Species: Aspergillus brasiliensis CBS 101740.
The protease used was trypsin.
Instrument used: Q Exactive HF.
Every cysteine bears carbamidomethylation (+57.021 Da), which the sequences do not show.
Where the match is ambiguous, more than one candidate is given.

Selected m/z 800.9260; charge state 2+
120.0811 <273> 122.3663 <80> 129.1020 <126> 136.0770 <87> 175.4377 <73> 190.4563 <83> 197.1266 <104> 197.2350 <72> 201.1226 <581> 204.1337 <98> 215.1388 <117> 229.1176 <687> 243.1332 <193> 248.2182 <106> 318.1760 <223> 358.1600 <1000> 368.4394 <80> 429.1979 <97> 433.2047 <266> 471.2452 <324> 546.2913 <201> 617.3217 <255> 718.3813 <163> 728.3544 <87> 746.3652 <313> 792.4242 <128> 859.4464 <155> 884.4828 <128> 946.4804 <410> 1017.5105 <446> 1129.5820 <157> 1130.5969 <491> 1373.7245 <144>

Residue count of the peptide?
15 residues.

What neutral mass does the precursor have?
(m/z − 1.00728) × 2 = 1599.837 Da.

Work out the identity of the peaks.
204.1337 -> y2 +GK, 318.1760 -> y3 +N, 433.2047 -> y4 +D, 546.2913 -> y5 +L, 617.3217 -> y6 +A, 746.3652 -> y7 +E, 859.4464 -> y8 +I, 946.4804 -> y9 +S, 1017.5105 -> y10 +A, 1130.5969 -> y11 +L, 229.1176 -> b2 +DL, 358.1600 -> b3 +E, 471.2452 -> b4 +I, 129.1020 -> y1-H2O, 728.3544 -> y7-H2O, 201.1226 -> a2, 215.1388 -> internal-LE-CO, 243.1332 -> internal-LE, 429.1979 -> internal-EALD

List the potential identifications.
1. DLEILASIEALDNGK, very high, 99%

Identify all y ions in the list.
y2, y3, y4, y5, y6, y7, y8, y9, y10 and y11.

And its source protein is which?
Aldehyde dehydrogenase (ASPBRDRAFT_194438, A0A1L9UPC5), residues 96 to 110.

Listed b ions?
b2, b3 and b4.